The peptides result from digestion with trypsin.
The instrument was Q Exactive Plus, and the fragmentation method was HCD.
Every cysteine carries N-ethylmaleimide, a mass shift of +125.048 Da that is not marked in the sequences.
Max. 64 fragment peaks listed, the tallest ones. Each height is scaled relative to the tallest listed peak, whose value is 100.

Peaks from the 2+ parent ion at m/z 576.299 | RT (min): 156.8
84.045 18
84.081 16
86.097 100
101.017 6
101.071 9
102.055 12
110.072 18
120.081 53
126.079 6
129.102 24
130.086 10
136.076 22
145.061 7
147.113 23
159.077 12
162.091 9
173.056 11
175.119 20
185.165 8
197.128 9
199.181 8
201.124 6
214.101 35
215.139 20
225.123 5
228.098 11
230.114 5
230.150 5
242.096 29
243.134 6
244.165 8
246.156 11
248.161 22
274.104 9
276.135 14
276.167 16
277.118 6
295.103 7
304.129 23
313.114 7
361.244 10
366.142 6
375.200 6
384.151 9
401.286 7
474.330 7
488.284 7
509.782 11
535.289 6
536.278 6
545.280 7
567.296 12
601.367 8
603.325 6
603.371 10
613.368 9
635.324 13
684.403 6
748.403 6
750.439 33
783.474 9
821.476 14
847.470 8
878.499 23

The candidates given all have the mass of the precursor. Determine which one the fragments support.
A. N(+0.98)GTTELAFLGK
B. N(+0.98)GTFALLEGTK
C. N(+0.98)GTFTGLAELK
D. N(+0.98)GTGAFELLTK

Best fit: D

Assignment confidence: 98%
Labelled peaks: 147.113 [y1]; 248.161 [y2]; 361.244 [y3]; 474.330 [y4]; 603.371 [y5]; 750.439 [y6]; 821.476 [y7]; 878.499 [y8]; 173.056 [b2]; 274.104 [b3]; 129.102 [y1-H2O]; 130.086 [y1-NH3]; 230.150 [y2-H2O]; 509.782 [y10-H2O++]; 313.114 [b4-H2O]; 384.151 [b5-H2O]; 145.061 [a2]; 567.296 [prec-H2O++]; 159.077 [GT internal]; 197.128 [LT-H2O internal]; 215.139 [LT internal]; 225.123 [EL-H2O internal]; 230.114 [TGA internal]; 243.134 [EL internal]; 276.135 [GAF internal]; 277.118 [FE internal]; 84.045 [Imm-E-H2O]; 84.081 [Imm-K-NH3]; 86.097 [Imm-L/I]; 102.055 [Imm-E]; 120.081 [Imm-F]